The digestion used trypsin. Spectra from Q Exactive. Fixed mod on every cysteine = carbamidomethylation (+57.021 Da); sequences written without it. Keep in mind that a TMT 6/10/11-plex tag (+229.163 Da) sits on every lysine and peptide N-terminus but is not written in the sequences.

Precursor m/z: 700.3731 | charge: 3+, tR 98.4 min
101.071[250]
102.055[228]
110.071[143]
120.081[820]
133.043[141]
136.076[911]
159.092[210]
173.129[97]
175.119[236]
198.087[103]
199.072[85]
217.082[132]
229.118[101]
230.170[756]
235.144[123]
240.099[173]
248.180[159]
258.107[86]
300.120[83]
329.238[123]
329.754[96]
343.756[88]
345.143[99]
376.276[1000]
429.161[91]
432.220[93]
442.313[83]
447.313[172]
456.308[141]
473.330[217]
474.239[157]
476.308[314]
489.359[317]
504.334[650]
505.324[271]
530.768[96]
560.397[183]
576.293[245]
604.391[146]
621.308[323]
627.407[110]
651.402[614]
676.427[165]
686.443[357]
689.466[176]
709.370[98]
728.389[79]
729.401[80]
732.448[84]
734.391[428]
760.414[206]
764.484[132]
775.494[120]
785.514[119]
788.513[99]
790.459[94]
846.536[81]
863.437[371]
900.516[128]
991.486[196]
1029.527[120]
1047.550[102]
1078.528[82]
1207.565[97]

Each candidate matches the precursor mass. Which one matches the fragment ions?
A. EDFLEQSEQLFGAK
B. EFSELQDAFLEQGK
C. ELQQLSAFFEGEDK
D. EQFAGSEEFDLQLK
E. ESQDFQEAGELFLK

It is A, EDFLEQSEQLFGAK.

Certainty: 0.99
Marked peaks: 376.28 = y1; 447.31 = y2; 504.33 = y3; 651.40 = y4; 764.48 = y5; 474.24 = b2; 621.31 = b3; 734.39 = b4; 863.44 = b5; 991.49 = b6; 1078.53 = b7; 1207.57 = b8; 345.14 = internal EQS; 101.07 = immonium Q; 102.06 = immonium E; 120.08 = immonium F; 230.17 = tag ion